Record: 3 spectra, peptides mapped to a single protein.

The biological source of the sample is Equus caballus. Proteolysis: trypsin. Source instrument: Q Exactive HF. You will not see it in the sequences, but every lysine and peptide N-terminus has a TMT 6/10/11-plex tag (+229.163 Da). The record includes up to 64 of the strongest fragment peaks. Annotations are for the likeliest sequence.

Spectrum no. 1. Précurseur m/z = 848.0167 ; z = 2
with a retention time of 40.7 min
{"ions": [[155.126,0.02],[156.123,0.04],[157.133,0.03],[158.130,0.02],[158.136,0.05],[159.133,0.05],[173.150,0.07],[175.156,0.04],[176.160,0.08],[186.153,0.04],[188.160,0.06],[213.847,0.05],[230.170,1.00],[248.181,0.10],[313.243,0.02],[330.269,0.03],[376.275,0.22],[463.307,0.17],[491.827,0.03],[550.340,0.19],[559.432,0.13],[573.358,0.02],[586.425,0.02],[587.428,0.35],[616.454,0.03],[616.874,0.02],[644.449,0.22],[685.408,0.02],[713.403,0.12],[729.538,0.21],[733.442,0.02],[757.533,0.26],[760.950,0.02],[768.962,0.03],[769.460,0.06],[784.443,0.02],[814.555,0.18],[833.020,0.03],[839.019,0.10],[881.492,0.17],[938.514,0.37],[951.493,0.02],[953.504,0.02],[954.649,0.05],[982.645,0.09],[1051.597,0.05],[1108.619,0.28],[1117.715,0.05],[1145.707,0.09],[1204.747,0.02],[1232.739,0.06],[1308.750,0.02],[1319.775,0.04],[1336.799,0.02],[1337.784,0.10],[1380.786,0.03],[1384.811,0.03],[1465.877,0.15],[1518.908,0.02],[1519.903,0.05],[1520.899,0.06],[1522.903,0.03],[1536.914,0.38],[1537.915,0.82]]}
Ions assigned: y1 376.275; y2 463.307; y3 550.340; y4 713.403; y5 784.443; y6 881.492; y7 938.514; y8 1051.597; y9 1108.619; b1 587.428; b2 644.449; b3 757.533; b4 814.555; b6 982.645; b6(2+) 491.827; b7 1145.707; b7(2+) 573.358; b8 1232.739; b8(2+) 616.874; b9 1319.775; a1 559.432; a2 616.454; a3 729.538; a6 954.649; a7 1117.715; a8 1204.747; parent-H2O(2+) 839.019; whole tag 230.170
Call: KGIGPAYSSK (0.99)

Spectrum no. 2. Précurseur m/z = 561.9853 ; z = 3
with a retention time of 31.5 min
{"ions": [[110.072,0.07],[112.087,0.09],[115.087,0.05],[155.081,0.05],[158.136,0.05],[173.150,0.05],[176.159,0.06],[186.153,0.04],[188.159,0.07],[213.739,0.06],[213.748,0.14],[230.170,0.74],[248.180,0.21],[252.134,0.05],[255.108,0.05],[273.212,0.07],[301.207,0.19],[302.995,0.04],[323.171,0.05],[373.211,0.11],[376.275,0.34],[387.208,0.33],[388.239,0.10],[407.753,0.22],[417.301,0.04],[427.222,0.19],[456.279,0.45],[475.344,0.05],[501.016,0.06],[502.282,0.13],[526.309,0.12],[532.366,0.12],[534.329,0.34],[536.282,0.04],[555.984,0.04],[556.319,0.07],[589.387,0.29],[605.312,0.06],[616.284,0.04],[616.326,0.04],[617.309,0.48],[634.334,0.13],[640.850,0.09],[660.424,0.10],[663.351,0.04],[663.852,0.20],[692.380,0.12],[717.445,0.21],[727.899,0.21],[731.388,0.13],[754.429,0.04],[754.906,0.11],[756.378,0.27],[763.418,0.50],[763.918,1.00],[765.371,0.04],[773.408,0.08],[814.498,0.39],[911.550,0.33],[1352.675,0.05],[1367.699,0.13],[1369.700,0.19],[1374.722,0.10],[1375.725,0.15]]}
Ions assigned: y1 376.275; y2 475.344; y3 532.366; y4 589.387; y5 660.424; y6 717.445; y7 814.498; y7(2+) 407.753; y8 911.550; y8(2+) 456.279; y9(2+) 534.329; y12(2+) 692.380; b1 301.207; b2 388.239; b3 502.282; b4 617.309; b5 773.408; b5(2+) 387.208; b11(2+) 605.312; b5-NH3 756.378; b6-NH3(2+) 427.222; a1 273.212; parent-H2O(3+) 555.984; parent-NH3(3+) 556.319; int. PG 155.081; int. PPG 252.134; int. PPGA 323.171; imm. R-NH3 112.087; whole tag 230.170
Call: ASNDRPPGAGGVK (0.99)

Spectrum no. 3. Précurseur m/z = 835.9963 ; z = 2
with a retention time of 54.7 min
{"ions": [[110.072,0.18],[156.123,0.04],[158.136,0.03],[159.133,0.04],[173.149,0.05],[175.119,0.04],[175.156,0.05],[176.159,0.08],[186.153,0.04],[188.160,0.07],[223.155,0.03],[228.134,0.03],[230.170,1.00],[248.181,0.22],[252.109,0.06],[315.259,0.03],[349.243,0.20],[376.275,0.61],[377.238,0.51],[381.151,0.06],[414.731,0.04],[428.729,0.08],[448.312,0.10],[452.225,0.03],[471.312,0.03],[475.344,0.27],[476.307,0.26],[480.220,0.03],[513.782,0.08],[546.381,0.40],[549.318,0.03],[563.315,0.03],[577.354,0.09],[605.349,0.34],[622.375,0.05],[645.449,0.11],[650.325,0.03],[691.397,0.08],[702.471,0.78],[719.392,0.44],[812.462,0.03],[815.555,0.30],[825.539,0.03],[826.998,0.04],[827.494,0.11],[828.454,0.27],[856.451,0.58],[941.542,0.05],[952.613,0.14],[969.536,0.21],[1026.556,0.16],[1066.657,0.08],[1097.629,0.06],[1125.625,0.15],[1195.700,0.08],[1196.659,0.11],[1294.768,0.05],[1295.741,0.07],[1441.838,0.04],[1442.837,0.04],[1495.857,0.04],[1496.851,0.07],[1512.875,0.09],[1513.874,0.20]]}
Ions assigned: y1 376.275; y2 475.344; y3 546.381; y4 645.449; y5 702.471; y6 815.555; y7 952.613; y8 1066.657; y9 1195.700; y10 1294.768; b1 377.238; b2 476.307; b3 605.349; b4 719.392; b5 856.451; b5(2+) 428.729; b6 969.536; b7 1026.556; b7(2+) 513.782; b8 1125.625; b8(2+) 563.315; b9 1196.659; b10 1295.741; a1 349.243; a2 448.312; a3 577.354; a4 691.397; a5 828.454; a6 941.542; a8 1097.629; parent-H2O(2+) 826.998; parent-NH3(2+) 827.494; int. GVA 228.134; int. NH 252.109; int. ENH 381.151; int. VENH 480.220; imm. H 110.072; whole tag 230.170
Call: FVENHIGVAVK (0.99)

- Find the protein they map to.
  Adenylosuccinate synthetase isozyme 1 (ADSS1, A0A3Q2GSI4).

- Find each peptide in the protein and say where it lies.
  ASNDRPPGAGGVK (28-40), KGIGPAYSSK (187-196), FVENHIGVAVK (454-464).

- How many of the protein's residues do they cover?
  They cover 7% of the protein, 34 of its 479 residues.